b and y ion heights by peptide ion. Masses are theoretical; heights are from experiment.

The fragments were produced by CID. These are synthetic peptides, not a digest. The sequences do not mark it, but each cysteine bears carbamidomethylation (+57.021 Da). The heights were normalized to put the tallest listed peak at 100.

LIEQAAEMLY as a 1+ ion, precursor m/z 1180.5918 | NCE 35
#1 356.218 / 1 b3
#2 426.206 / 1 y3
#3 484.277 / 1 b4
#4 555.248 / 2 y4
#5 555.314 / 2 b5
#6 626.285 / 4 y5
#7 626.351 / 4 b6
#8 697.323 / 2 y6
#9 755.393 / 15 b7
#10 825.381 / 2 y7
#11 886.434 / 57 b8
#12 954.424 / 5 y8
#13 999.518 / 100 b9
#14 1067.508 / 1 y9

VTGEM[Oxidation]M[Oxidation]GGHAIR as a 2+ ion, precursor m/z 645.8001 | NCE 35
#1 201.123 / 2 b2
#2 258.145 / 1 b3
#3 288.203 / 15 y2
#4 359.240 / 21 y3
#5 379.192 / 1 y7²⁺
#6 387.187 / 4 b4
#7 452.710 / 17 y8²⁺
#8 466.684 / 1 b9²⁺
#9 496.299 / 14 y4
#10 502.202 / 1 b10²⁺
#11 517.231 / 5 y9²⁺
#12 534.223 / 3 b5
#13 545.742 / 100 y10²⁺
#14 553.320 / 11 y5
#15 558.744 / 1 b11²⁺
#16 596.266 / 70 y11²⁺
#17 610.342 / 29 y6
#18 681.258 / 2 b6
#19 738.280 / 1 b7
#20 757.377 / 20 y7
#21 795.301 / 2 b8
#22 904.413 / 20 y8
#23 932.360 / 11 b9
#24 1003.397 / 10 b10
#25 1033.455 / 1 y9
#26 1090.477 / 16 y10
#27 1116.481 / 20 b11
#28 1191.525 / 1 y11

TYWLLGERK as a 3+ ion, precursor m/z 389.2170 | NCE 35
#1 147.113 / 1 y1
#2 152.111 / 1 y2²⁺
#3 216.632 / 1 y3²⁺
#4 245.143 / 1 y4²⁺
#5 265.118 / 9 b2
#6 301.685 / 1 y5²⁺
#7 303.214 / 1 y2
#8 358.227 / 3 y6²⁺
#9 432.257 / 1 y3
#10 451.266 / 100 y7²⁺
#11 489.278 / 2 y4
#12 510.269 / 1 b8²⁺
#13 532.798 / 12 y8²⁺
#14 564.282 / 1 b4
#15 602.362 / 1 y5
#16 677.366 / 1 b5
#17 715.446 / 1 y6
#18 734.387 / 1 b6
#19 863.430 / 1 b7

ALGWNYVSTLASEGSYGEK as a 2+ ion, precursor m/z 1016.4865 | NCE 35
#1 333.177 / 3 y3
#2 428.229 / 3 b4
#3 464.206 / 3 y9²⁺
#4 496.240 / 7 y4
#5 542.272 / 4 b5
#6 571.272 / 2 y11²⁺
#7 583.272 / 5 y5
#8 614.788 / 1 y12²⁺
#9 640.294 / 30 y6
#10 664.322 / 3 y13²⁺
#11 705.336 / 10 b6
#12 745.854 / 2 y14²⁺
#13 769.336 / 21 y7
#14 804.404 / 26 b7
#15 856.368 / 75 y8
#16 891.436 / 9 b8
#17 895.915 / 28 y16²⁺
#18 924.426 / 11 y17²⁺
#19 927.405 / 86 y9
#20 992.484 / 8 b9
#21 1040.490 / 28 y10
#22 1105.568 / 19 b10
#23 1141.537 / 30 y11
#24 1176.605 / 18 b11
#25 1228.569 / 100 y12
#26 1263.637 / 4 b12
#27 1327.638 / 42 y13
#28 1392.679 / 6 b13
#29 1449.701 / 3 b14
#30 1490.701 / 18 y14
#31 1536.733 / 2 b15
#32 1604.744 / 17 y15
#33 1699.796 / 4 b16
#34 1756.818 / 1 b17
#35 1847.845 / 2 y17
#36 1885.860 / 3 b18
#37 1960.929 / 1 y18

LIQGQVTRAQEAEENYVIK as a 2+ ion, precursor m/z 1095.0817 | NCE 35
#1 355.234 / 11 b3
#2 359.265 / 13 y3
#3 412.255 / 2 b4
#4 484.288 / 2 b9²⁺
#5 522.329 / 13 y4
#6 540.314 / 6 b5
#7 547.772 / 1 y9²⁺
#8 548.317 / 1 b10²⁺
#9 611.801 / 1 y10²⁺
#10 612.838 / 7 b11²⁺
#11 636.372 / 33 y5
#12 639.382 / 12 b6
#13 647.320 / 3 y11²⁺
#14 648.357 / 10 b12²⁺
#15 712.878 / 16 b13²⁺
#16 725.370 / 3 y12²⁺
#17 740.430 / 6 b7
#18 765.414 / 33 y6
#19 777.400 / 12 b14²⁺
#20 825.428 / 9 y14²⁺
#21 834.421 / 32 b15²⁺
#22 889.458 / 7 y15²⁺
#23 894.457 / 24 y7
#24 896.531 / 50 b8
#25 965.487 / 81 b17²⁺
#26 965.494 / 81 y8
#27 967.568 / 49 b9
#28 981.998 / 16 y17²⁺
#29 1022.029 / 6 b18²⁺
#30 1038.540 / 3 y18²⁺
#31 1222.595 / 7 y10
#32 1224.670 / 100 b11
#33 1293.632 / 18 y11
#34 1295.707 / 65 b12
#35 1424.749 / 80 b13
#36 1449.733 / 6 y12
#37 1550.781 / 8 y13
#38 1553.792 / 59 b14
#39 1649.849 / 3 y14
#40 1667.835 / 16 b15
#41 1777.908 / 1 y15
#42 1830.898 / 23 b16
#43 1834.929 / 4 y16
#44 1929.966 / 37 b17

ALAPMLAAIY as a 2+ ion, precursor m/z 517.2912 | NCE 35
#1 182.081 / 41 y1
#2 185.128 / 12 b2
#3 256.166 / 20 b3
#4 295.165 / 19 y2
#5 353.218 / 2 b4
#6 366.202 / 16 y3
#7 437.239 / 64 y4
#8 484.259 / 25 b5
#9 550.324 / 19 y5
#10 597.343 / 95 b6
#11 668.380 / 31 b7
#12 681.364 / 2 y6
#13 739.417 / 34 b8
#14 778.417 / 33 y7
#15 849.454 / 5 y8
#16 852.501 / 100 b9
#17 962.538 / 1 y9

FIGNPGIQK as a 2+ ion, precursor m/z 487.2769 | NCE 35
#1 147.113 / 1 y1
#2 223.142 / 1 y4²⁺
#3 261.160 / 23 b2
#4 271.668 / 1 y5²⁺
#5 275.171 / 2 y2
#6 318.181 / 2 b3
#7 357.201 / 1 y7²⁺
#8 388.255 / 1 y3
#9 413.743 / 2 y8²⁺
#10 432.224 / 10 b4
#11 445.277 / 1 y4
#12 529.277 / 1 b5
#13 542.330 / 17 y5
#14 586.298 / 1 b6
#15 656.373 / 3 y6
#16 699.382 / 1 b7
#17 713.394 / 100 y7
#18 826.478 / 2 y8
#19 827.441 / 3 b8

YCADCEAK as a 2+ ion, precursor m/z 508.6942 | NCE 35
#1 147.113 / 1 y1
#2 218.150 / 6 y2
#3 254.115 / 1 y4²⁺
#4 324.101 / 35 b2
#5 347.147 / 1 y6²⁺
#6 347.193 / 1 y3
#7 395.138 / 5 b3
#8 427.163 / 11 y7²⁺
#9 622.250 / 15 y5
#10 670.196 / 1 b5
#11 693.287 / 100 y6
#12 799.239 / 6 b6
#13 853.318 / 9 y7
#14 870.276 / 3 b7

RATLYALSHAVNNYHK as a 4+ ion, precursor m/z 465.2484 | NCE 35
#1 147.113 / 1 y1
#2 221.642 / 1 b4²⁺
#3 224.121 / 1 y3²⁺
#4 228.146 / 1 b2
#5 258.801 / 1 y6³⁺
#6 281.143 / 1 y4²⁺
#7 284.172 / 1 y2
#8 303.174 / 3 b5²⁺
#9 328.167 / 3 y8³⁺
#10 329.193 / 10 b3
#11 338.522 / 5 b9³⁺
#12 338.692 / 5 b6²⁺
#13 357.177 / 6 y9³⁺
#14 362.201 / 1 b10³⁺
#15 387.698 / 1 y6²⁺
#16 394.872 / 13 y10³⁺
#17 395.224 / 13 b11³⁺
#18 395.235 / 13 b7²⁺
#19 418.551 / 23 y11³⁺
#20 423.217 / 3 y7²⁺
#21 433.239 / 1 b12³⁺
#22 438.751 / 3 b8²⁺
#23 442.277 / 51 b4
#24 447.235 / 5 y3
#25 471.253 / 1 b13³⁺
#26 472.905 / 11 y12³⁺
#27 491.746 / 11 y8²⁺
#28 507.280 / 1 b9²⁺
#29 510.600 / 2 y13³⁺
#30 535.262 / 28 y9²⁺
#31 542.799 / 8 b10²⁺
#32 544.283 / 2 y14³⁺
#33 561.278 / 3 y4
#34 567.962 / 2 y15³⁺
#35 571.294 / 6 b15³⁺
#36 591.804 / 36 y10²⁺
#37 592.333 / 45 b11²⁺
#38 605.341 / 26 b5
#39 627.323 / 100 y11²⁺
#40 649.354 / 4 b12²⁺
#41 675.321 / 3 y5
#42 676.378 / 15 b6
#43 706.376 / 4 b13²⁺
#44 708.855 / 25 y12²⁺
#45 765.397 / 1 y13²⁺
#46 774.389 / 3 y6
#47 787.907 / 1 b14²⁺
#48 789.462 / 2 b7
#49 845.426 / 3 y7
#50 856.437 / 1 b15²⁺
#51 876.494 / 1 b8
#52 982.485 / 1 y8
#53 1069.517 / 1 y9
#54 1182.601 / 1 y10

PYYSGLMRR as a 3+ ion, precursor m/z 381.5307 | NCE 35
#1 166.114 / 1 y2²⁺
#2 175.119 / 1 y1
#3 231.634 / 1 y3²⁺
#4 261.123 / 6 b2
#5 288.176 / 1 y4²⁺
#6 316.687 / 2 y5²⁺
#7 331.220 / 1 y2
#8 360.203 / 8 y6²⁺
#9 424.187 / 1 b3
#10 441.734 / 100 y7²⁺
#11 462.261 / 1 y3
#12 484.737 / 1 b8²⁺
#13 511.219 / 1 b4
#14 523.266 / 88 y8²⁺
#15 568.240 / 1 b5
#16 575.345 / 1 y4
#17 632.366 / 1 y5
#18 681.324 / 1 b6
#19 719.398 / 1 y6
#20 812.365 / 1 b7
#21 882.461 / 1 y7

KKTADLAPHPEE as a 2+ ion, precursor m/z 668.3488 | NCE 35
#1 257.197 / 8 b2
#2 277.103 / 2 y2
#3 329.200 / 1 b6²⁺
#4 340.156 / 1 y6²⁺
#5 358.245 / 1 b3
#6 374.156 / 57 y3
#7 413.245 / 1 b8²⁺
#8 429.282 / 4 b4
#9 454.211 / 1 y8²⁺
#10 481.775 / 7 b9²⁺
#11 489.730 / 1 y9²⁺
#12 511.215 / 10 y4
#13 530.301 / 11 b10²⁺
#14 540.254 / 3 y10²⁺
#15 544.309 / 61 b5
#16 594.822 / 77 b11²⁺
#17 604.301 / 38 y11²⁺
#18 608.267 / 35 y5
#19 657.393 / 13 b6
#20 679.305 / 12 y6
#21 728.430 / 35 b7
#22 792.389 / 27 y7
#23 825.483 / 7 b8
#24 907.416 / 9 y8
#25 962.542 / 100 b9
#26 978.453 / 12 y9
#27 1059.595 / 5 b10
#28 1079.500 / 36 y10
#29 1188.637 / 4 b11
#30 1207.595 / 19 y11

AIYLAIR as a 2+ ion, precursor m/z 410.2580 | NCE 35
#1 175.119 / 4 y1
#2 185.128 / 24 b2
#3 288.203 / 8 y2
#4 318.197 / 15 y5²⁺
#5 348.192 / 10 b3
#6 359.240 / 15 y3
#7 374.739 / 2 y6²⁺
#8 461.276 / 10 b4
#9 472.324 / 13 y4
#10 532.313 / 16 b5
#11 635.388 / 100 y5
#12 645.397 / 7 b6
#13 748.472 / 1 y6

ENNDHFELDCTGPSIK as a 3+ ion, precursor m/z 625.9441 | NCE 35
#1 222.644 / 2 y4²⁺
#2 244.093 / 2 b2
#3 251.155 / 1 y5²⁺
#4 260.197 / 3 y2
#5 301.679 / 6 y6²⁺
#6 347.229 / 3 y3
#7 358.136 / 2 b3
#8 379.149 / 1 b6²⁺
#9 381.694 / 38 y7²⁺
#10 439.208 / 32 y8²⁺
#11 443.670 / 6 b7²⁺
#12 444.282 / 37 y4
#13 473.163 / 2 b4
#14 495.750 / 31 y9²⁺
#15 500.212 / 9 b8²⁺
#16 501.303 / 100 y5
#17 557.725 / 30 b9²⁺
#18 560.271 / 4 y10²⁺
#19 602.351 / 87 y6
#20 610.222 / 4 b5
#21 633.805 / 21 y11²⁺
#22 637.741 / 8 b10²⁺
#23 688.265 / 12 b11²⁺
#24 716.775 / 8 b12²⁺
#25 757.290 / 4 b6
#26 759.848 / 2 y13²⁺
#27 762.381 / 68 y7
#28 765.302 / 1 b13²⁺
#29 808.818 / 5 b14²⁺
#30 816.870 / 26 y14²⁺
#31 865.360 / 6 b15²⁺
#32 873.891 / 1 y15²⁺
#33 877.408 / 56 y8
#34 886.333 / 10 b7
#35 990.492 / 20 y9
#36 999.417 / 9 b8
#37 1114.444 / 9 b9
#38 1119.535 / 2 y10
#39 1274.474 / 1 b10